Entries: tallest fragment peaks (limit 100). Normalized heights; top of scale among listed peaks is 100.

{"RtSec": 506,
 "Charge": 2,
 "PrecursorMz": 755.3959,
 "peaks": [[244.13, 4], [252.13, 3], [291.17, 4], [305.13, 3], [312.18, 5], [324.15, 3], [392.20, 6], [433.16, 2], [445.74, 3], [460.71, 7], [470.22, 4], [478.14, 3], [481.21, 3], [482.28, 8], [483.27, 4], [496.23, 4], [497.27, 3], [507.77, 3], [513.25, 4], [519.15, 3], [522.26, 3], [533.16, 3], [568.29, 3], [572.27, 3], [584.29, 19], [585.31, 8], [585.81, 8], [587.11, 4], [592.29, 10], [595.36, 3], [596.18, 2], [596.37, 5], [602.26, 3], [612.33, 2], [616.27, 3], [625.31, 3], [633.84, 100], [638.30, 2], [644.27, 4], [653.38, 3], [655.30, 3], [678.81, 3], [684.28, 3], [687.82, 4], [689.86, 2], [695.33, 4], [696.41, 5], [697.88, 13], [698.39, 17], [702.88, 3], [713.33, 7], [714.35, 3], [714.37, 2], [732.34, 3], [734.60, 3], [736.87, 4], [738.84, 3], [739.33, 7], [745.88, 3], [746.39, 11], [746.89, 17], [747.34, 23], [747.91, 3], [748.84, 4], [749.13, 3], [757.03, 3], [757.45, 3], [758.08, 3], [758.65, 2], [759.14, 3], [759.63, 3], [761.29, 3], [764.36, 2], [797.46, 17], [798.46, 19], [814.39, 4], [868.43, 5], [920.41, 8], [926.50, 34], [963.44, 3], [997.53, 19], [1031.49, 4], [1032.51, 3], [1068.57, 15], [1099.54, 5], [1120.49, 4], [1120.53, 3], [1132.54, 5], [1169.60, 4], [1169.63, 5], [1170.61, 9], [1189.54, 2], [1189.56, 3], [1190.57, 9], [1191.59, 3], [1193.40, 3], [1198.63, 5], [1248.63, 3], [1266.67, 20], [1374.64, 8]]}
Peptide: DKPTAAETTLAVHR (near certain, 99%)
Modified residues: none
Elemental formula: C64H108N20O22
Calculated monoisotopic mass: 1508.7947 Da
Bond coverage: 11 of 13
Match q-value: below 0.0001
Observed mass: 1508.777 Da
Order not fixed by the main ion series: A11-V12, H13-R14
Ions assigned: b2 = 244.13, y2 = 312.18, b3-NH3 = 324.15, PTAAE internal = 470.22, y4 = 482.28, b5-NH3 = 496.23, b6 = 584.29, y11^2 = 585.31, y11^2 M+1 = 585.81, y5 = 595.36, y12^2 = 633.84, b7-H2O = 695.33, y6 = 696.41, y13^2 = 697.88, y13^2 M+1 = 698.39, b7 = 713.33, precursor-H2O^2 = 746.39, precursor-H2O^2 M+1 = 746.89, y7 = 797.46, b8 = 814.39, y8 = 926.50, y9 = 997.53, y10 = 1068.57, y11 = 1169.63, b12 = 1198.63, y12 = 1266.67
Probably mixed in: HGQGTYLYAETGSK, 2+, precursor 756.35. Ions: y3 = 291.17, b5 = 481.21, y6 = 592.29, b6 = 644.27, y8 = 868.43, b8 = 920.41, y9 = 1031.49, b10 = 1120.49, y10 = 1132.54, y11 = 1189.56, y13 = 1374.64

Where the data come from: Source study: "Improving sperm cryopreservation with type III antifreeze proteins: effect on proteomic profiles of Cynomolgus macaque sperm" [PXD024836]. Sample details: organism: Macaca fascicularis; material: sperm. The proteins had been digested by trypsin. Instrument used: timsTOF Pro.